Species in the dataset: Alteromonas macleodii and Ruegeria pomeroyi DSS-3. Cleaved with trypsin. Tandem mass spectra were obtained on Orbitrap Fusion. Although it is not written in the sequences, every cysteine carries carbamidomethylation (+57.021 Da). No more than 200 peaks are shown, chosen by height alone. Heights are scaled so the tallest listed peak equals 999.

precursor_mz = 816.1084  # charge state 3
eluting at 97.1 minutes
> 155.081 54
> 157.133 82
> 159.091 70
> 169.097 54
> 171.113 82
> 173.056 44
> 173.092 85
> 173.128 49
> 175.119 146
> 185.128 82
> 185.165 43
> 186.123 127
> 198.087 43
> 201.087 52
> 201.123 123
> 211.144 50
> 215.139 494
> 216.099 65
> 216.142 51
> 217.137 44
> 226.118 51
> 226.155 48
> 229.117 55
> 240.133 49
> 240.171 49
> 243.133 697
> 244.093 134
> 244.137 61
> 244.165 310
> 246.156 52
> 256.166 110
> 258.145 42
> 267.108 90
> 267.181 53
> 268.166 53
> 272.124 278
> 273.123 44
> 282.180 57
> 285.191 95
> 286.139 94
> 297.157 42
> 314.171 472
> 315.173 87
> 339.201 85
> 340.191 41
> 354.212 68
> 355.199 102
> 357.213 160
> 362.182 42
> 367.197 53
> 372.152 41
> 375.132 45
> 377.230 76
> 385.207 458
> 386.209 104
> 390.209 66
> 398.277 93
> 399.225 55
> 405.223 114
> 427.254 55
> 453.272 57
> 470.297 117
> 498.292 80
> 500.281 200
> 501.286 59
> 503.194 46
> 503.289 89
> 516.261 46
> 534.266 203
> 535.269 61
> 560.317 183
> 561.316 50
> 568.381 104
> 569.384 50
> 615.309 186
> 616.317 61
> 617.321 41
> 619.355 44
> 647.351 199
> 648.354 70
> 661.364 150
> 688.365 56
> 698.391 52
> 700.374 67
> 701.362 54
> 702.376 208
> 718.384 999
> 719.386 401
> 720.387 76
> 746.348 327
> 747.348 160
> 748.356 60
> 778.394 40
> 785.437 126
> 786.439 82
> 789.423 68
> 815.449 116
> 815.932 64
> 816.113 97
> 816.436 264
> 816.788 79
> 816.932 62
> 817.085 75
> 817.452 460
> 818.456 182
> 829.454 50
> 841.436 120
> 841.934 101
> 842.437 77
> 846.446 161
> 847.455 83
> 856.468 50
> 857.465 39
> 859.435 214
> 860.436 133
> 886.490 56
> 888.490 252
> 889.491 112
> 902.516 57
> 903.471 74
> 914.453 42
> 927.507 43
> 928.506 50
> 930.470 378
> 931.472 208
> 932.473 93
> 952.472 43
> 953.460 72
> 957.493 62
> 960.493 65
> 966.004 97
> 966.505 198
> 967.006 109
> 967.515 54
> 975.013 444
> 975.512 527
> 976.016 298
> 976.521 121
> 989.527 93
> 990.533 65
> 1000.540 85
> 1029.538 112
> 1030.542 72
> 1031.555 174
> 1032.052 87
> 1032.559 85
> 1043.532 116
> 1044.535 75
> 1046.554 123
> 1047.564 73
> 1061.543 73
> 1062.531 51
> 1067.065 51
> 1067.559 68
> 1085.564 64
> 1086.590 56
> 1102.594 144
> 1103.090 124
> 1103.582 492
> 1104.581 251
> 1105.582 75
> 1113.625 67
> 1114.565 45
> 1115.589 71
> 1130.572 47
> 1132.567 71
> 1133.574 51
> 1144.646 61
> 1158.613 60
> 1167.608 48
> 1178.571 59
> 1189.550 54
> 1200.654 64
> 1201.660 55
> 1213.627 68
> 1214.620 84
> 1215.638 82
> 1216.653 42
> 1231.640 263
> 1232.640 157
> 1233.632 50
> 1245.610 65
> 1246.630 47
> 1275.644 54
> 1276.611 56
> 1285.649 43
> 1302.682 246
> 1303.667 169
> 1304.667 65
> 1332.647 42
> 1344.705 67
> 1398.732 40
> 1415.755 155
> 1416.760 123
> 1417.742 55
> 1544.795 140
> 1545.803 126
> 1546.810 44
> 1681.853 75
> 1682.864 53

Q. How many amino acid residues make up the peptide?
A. 25 amino acid residues.

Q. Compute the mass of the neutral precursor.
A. Subtract 1.00728 from the m/z and multiply the result by 3: 2445.303 Da.

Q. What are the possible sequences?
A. IEAALPGIHELAQGGTAVGTGLNTR
Match probability: 99%

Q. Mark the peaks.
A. 155.081 (internal PG) | 157.133 (internal AL-CO) | 171.113 (internal GI) | 173.092 (internal TA) | 175.119 (y1) | 185.128 (internal AL) | 198.087 (internal NT-H2O) | 201.087 (internal EA) | 211.144 (internal LP) | 215.139 (a2) | 216.099 (internal NT) | 216.142 (a2 13C) | 240.133 (internal VGT-H2O) | 243.133 (b2) | 244.137 (b2 13C) | 256.166 (internal AAL) | 258.145 (internal VGT) | 267.108 (internal HE) | 268.166 (internal LPG) | 272.124 (internal EAA) | 282.180 (internal ALP) | 314.171 (b3) | 315.173 (b3 13C) | 339.201 (internal ALPG) | 357.213 (a4) | 367.197 (b4-H2O) | 385.207 (b4) | 386.209 (b4 13C) | 390.209 (y3) | 405.223 (internal PGIH) | 470.297 (a5) | 498.292 (b5) | 503.289 (y4) | 534.266 (internal PGIHE) | 535.269 (internal PGIHE 13C) | 560.317 (y5) | 561.316 (y5 13C) | 647.351 (internal PGIHEL) | 648.354 (internal PGIHEL 13C) | 661.364 (y6) | 700.374 (y7-H2O) | 701.362 (y7-NH3) | 718.384 (y7) | 719.386 (y7 13C) | 720.387 (y7 13C2) | 841.436 (y17++) | 841.934 (y17++ 13C) | 842.437 (y17++ 13C2) | 888.490 (y9) | 889.491 (y9 13C) | 902.516 (b9) | 966.004 (y20-H2O++) | 966.505 (y20-NH3++) | 967.006 (y20-NH3++ 13C) | 967.515 (y20-NH3++ 13C2) | 975.013 (y20++) | 975.512 (y20++ 13C) | 976.016 (y20++ 13C2) | 976.521 (y20++ 13C3) | 989.527 (y10) | 990.533 (y10 13C) | 1029.538 (y11-NH3) | 1030.542 (y11-NH3 13C) | 1031.555 (b10) | 1032.559 (b10 13C) | 1046.554 (y11) | 1047.564 (y11 13C) | 1067.065 (y22++) | 1067.559 (y22++ 13C) | 1085.564 (y12-H2O) | 1102.594 (y23++) | 1103.090 (y23++ 13C) | 1103.582 (y12) | 1104.581 (y12 13C) | 1105.582 (y12 13C2) | 1144.646 (b11) | 1158.613 (y24-NH3++) | 1213.627 (y13-H2O) | 1214.620 (y13-NH3) | 1231.640 (y13) | 1232.640 (y13 13C) | 1285.649 (y14-NH3) | 1302.682 (y14) | 1398.732 (y15-NH3) | 1415.755 (y15) | 1416.760 (y15 13C) | 1544.795 (y16) | 1545.803 (y16 13C) | 1546.810 (y16 13C2) | 1681.853 (y17) | 1682.864 (y17 13C)

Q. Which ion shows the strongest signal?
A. m/z 718.384 = y7; the last 7 residues (GTGLNTR), charge 1+.

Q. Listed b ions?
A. b2, b3, b4, b5, b9, b10 and b11.

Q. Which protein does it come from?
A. Fumarate hydratase class II (fumC, Q5LS64, Ruegeria pomeroyi), residues 215 to 239.